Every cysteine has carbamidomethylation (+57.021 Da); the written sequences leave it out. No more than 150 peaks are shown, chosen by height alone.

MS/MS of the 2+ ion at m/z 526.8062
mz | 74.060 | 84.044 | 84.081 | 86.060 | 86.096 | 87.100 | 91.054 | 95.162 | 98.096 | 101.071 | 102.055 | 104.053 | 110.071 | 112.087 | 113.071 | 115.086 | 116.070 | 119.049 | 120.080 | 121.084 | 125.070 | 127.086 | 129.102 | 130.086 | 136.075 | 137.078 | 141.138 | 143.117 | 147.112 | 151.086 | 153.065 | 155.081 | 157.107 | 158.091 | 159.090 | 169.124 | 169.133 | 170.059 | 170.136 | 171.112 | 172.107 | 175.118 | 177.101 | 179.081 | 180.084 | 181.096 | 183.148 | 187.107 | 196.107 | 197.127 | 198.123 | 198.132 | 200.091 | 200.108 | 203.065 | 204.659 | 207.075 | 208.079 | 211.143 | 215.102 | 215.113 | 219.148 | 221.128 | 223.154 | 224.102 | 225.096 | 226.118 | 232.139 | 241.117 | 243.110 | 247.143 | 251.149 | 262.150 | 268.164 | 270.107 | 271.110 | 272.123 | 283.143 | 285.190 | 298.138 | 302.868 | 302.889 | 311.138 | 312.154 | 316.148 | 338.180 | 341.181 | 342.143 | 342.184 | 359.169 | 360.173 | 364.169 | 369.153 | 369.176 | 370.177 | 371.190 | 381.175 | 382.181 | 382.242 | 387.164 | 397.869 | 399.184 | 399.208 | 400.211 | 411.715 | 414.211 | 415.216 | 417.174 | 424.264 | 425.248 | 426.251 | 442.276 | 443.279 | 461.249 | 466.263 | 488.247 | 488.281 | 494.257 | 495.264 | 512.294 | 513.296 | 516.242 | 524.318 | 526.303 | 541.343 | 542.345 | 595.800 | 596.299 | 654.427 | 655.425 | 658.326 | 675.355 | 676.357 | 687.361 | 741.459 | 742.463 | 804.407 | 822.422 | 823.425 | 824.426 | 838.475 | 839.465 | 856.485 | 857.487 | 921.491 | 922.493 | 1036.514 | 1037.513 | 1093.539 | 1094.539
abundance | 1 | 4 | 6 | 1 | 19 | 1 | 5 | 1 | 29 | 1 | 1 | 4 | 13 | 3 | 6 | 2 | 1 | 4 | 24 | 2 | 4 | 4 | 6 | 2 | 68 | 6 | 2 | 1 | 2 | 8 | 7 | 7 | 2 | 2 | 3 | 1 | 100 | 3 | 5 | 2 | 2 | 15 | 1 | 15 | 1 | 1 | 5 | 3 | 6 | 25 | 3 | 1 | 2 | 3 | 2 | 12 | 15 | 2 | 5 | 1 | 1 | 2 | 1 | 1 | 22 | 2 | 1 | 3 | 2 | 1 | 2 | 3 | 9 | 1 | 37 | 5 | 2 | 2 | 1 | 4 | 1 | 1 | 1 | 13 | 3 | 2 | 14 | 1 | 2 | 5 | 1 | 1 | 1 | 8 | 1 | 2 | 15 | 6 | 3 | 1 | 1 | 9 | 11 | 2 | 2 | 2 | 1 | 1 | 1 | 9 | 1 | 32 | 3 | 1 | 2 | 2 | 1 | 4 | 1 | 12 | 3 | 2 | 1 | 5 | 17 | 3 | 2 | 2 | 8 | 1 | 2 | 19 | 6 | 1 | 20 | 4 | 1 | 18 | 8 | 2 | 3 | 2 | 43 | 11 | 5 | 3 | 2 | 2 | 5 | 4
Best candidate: [Delta:H(2)C(2)]-AVDSLVPIGR 0.80
Peak identities:
m/z 86.096: imm L/I
m/z 87.100: imm L/I isotope
m/z 112.087: imm R-NH3
m/z 157.107: y1-H2O
m/z 158.091: y1-NH3
m/z 169.133: a2
m/z 170.136: a2 isotope
m/z 175.118: y1
m/z 197.127: b2
m/z 198.132: b2 isotope
m/z 215.113: y2-NH3
m/z 232.139: y2
m/z 268.164: internal PIG
m/z 298.138: internal DSL-H2O
m/z 312.154: b3
m/z 316.148: internal DSL
m/z 371.190: a4
m/z 381.175: b4-H2O
m/z 382.181: b4-H2O isotope
m/z 399.184: b4
m/z 415.216: internal VDSL
m/z 424.264: y4-H2O
m/z 425.248: y4-NH3
m/z 426.251: y4-NH3 isotope
m/z 442.276: y4
m/z 443.279: y4 isotope
m/z 494.257: b5-H2O
m/z 495.264: b5-H2O isotope
m/z 524.318: y5-NH3
m/z 541.343: y5
m/z 542.345: y5 isotope
m/z 654.427: y6
m/z 655.425: y6 isotope
m/z 741.459: y7
m/z 742.463: y7 isotope
m/z 838.475: y8-H2O
m/z 839.465: y8-NH3
m/z 856.485: y8
m/z 857.487: y8 isotope

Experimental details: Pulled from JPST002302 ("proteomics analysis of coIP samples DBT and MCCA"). The sample was taken from Mus musculus. The digest was prepared with trypsin. Instrument: Q Exactive; fragmentation: HCD.